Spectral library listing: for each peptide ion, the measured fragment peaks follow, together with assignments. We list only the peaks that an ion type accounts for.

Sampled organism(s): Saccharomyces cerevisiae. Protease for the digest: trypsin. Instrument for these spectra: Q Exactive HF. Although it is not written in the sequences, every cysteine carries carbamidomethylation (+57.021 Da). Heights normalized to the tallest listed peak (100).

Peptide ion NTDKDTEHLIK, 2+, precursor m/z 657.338
BEGIN PEAKS
110.072  100 H immonium
129.102  84 y1-H2O
147.113  56 y1
188.103  9 a2
199.071  10 b2-NH3
244.128  9 internal DK
251.150  28 internal HL
260.197  28 y2
313.112  6 b3-H2O
331.124  6 b3
368.157  7 internal TEH
373.280  6 y3
460.201  5 internal TDKD
462.691  10 b8-NH3^2+
471.199  39 b8^2+
481.239  7 internal TEHL
483.184  11 internal DTEH
510.337  6 y4
740.434  8 y6
787.313  6 b7-NH3
804.339  26 b7
855.457  20 y7
983.549  9 y8
1098.586  6 y9
END PEAKS
Certainty: 0.99

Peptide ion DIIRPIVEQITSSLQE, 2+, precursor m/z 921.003
BEGIN PEAKS
130.050  10 y1-H2O
183.149  9 internal PI-CO
201.123  32 a2
211.144  8 internal PI
229.118  25 b2
258.108  100 y2-H2O
276.119  12 y2
468.778  8 b8^2+
498.303  22 b4
639.873  10 b11^2+
708.437  27 b6
807.509  52 b7
908.553  7 a8
936.550  51 b8
1036.609  7 a9
1064.609  93 b9
1149.700  39 a10
1177.693  22 b10
1424.810  12 a13
1434.787  13 b13-H2O
1452.817  7 b13
END PEAKS
Certainty: 0.99

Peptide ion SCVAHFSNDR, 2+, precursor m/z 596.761
BEGIN PEAKS
110.072  85 H immonium
120.081  4 F immonium
158.092  9 y1-NH3
175.119  78 y1
181.108  10 internal AH-CO
209.103  30 internal AH
220.075  19 a2
232.111  16 internal CV-CO
248.070  100 b2
260.106  8 internal CV
273.119  4 y2-NH3
285.134  19 internal HF
308.171  12 internal VAH
317.109  3 internal SND
347.138  21 b3
356.171  12 internal AHF
387.161  8 y3-NH3
388.177  27 y6^2+
404.189  3 y3
418.177  2 b4
423.696  3 y7^2+
474.192  3 y4-NH3
491.221  36 y4
527.237  4 a5
555.234  3 b5
620.277  4 y5-H2O
621.265  9 y5-NH3
638.289  88 y5
758.320  5 y6-NH3
775.348  49 y6
829.364  9 y7-NH3
846.385  52 y7
945.451  16 y8
END PEAKS
Certainty: 0.99

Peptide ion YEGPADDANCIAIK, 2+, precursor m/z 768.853
BEGIN PEAKS
127.087  22 internal GP-CO
129.102  53 y1-H2O
136.076  100 Y immonium
141.102  14 internal PA-CO
147.113  24 y1
155.081  32 internal GP
169.097  10 internal PA
186.087  3 internal AN
226.119  11 internal GPA
260.197  13 y2
265.118  46 a2
274.120  5 internal CI
284.123  13 internal EGP
293.113  14 b2
331.234  23 y3
341.145  10 internal GPAD
346.117  4 internal ANC
350.134  3 b3
399.150  5 internal PADD
444.318  10 y4
459.203  6 internal ANCI
604.348  4 y5
718.392  10 y6
789.425  14 y7
904.452  14 y8
1019.479  19 y9
1090.521  17 y10
END PEAKS
Certainty: 0.99

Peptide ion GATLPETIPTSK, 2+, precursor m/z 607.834
BEGIN PEAKS
84.081  11 K-NH3 immonium
86.097  84 L/I immonium
101.071  13 a2
129.102  19 y1-H2O
147.113  13 y1
155.081  11 internal AT-H2O
173.092  48 internal AT
197.128  8 internal TL-H2O
202.118  6 a3
211.144  2 internal LP
212.103  68 b3-H2O
215.139  7 internal TL
216.134  8 y2-H2O
230.113  55 b3
234.145  21 y2
268.129  7 internal PTS-H2O
286.139  6 internal PTS
310.139  21 internal PET-H2O
317.182  2 y3-H2O
325.187  10 b4-H2O
328.150  30 internal PET
335.192  6 y3
413.240  10 internal TIPT
414.235  19 y4-H2O
432.245  100 y4
436.739  9 y8^2+
441.233  5 internal TLPE
545.329  5 y5
646.377  12 y6
775.417  8 y7
872.472  24 y8
END PEAKS
Certainty: 0.99